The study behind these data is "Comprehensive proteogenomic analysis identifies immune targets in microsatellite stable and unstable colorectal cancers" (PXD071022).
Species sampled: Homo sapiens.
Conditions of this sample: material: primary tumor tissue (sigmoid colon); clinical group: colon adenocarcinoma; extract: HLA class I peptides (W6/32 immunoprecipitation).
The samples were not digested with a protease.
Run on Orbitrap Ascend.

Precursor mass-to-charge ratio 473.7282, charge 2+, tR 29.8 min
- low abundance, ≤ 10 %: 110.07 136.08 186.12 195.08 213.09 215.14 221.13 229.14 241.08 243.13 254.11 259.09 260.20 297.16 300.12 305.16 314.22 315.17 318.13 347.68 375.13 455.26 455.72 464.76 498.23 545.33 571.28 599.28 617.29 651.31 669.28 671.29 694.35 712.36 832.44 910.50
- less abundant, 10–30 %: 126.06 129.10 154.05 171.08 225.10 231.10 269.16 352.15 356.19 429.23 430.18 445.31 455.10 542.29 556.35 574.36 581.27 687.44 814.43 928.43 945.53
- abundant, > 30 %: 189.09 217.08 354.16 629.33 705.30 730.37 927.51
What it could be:
1. SETSSVSHI	0.99
Mods: none | Calculated mass: 945.4403 Da | Mass error: +1.6 ppm | Intensity explained: 37% | Cleavages seen: 6 of 8 | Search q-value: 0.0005 | Protein: Pyridoxal-dependent decarboxylase domain-containing protein 1 (PDXDC1, Q6P996) | Position in protein: 718-726 | Protein's organism: Homo sapiens | Stretches of unproven order: S1-E2, H8-I9
Ion assignments:
110.07	H immonium
189.09	a2
217.08	b2
269.16	y2
300.12	b3-18
315.17	y6^2
318.13	b3
356.19	y3
455.26	y4
542.29	y5
629.33	y6
712.36	y7-18
730.37	y7